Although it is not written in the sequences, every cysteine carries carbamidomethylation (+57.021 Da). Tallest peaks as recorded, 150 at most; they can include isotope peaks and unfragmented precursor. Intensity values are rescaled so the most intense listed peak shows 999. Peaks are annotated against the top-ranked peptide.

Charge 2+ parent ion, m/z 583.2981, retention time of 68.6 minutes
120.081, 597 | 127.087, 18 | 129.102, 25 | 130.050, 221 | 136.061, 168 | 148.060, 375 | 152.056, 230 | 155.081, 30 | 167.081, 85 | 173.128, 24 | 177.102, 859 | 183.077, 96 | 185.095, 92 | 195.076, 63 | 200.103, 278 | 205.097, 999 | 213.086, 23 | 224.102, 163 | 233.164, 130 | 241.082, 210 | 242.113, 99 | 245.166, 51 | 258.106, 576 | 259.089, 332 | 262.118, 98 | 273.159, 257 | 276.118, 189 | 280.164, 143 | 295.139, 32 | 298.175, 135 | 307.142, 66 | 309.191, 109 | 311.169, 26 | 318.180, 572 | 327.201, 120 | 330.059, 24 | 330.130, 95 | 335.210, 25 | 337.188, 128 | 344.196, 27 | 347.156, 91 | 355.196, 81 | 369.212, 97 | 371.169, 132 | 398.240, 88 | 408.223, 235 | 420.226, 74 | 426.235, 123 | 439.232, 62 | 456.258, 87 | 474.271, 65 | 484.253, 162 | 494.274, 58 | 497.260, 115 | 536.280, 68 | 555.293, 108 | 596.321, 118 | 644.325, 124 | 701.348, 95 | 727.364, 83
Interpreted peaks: 148.060 = y1, 276.118 = y2, 347.156 = y3, 644.325 = y6, 701.348 = y7, 205.097 = b2, 318.180 = b3, 130.050 = y1-H2O, 258.106 = y2-H2O, 259.089 = y2-NH3, 330.130 = y3-NH3, 177.102 = a2, 127.087 = int GP-CO, 155.081 = int GP, 200.103 = int AQ, 224.102 = int GPS-H2O, 242.113 = int GPS, 280.164 = int PSL-H2O, 298.175 = int PSL, 355.196 = int GPSL, 369.212 = int PSLA, 120.081 = imm F
Match: GFLFGPSLAQE (0.99)
Modified residues: none | Calculated monoisotopic mass: 1164.5815 Da | Precursor mass error: +0.1 ppm | Share of listed intensity explained: 63% | From protein: Adenine phosphoribosyltransferase (APRT, P07741) | Residues: 68-78 | Organism: Homo sapiens | Order taken from the database: G1-F2, P6-L8

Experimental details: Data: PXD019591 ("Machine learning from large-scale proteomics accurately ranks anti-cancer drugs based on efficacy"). The sample was taken from Homo sapiens. Conditions of this sample: material: cancer cell line. Digestion enzyme: trypsin. Acquisition was done on Q Exactive Plus.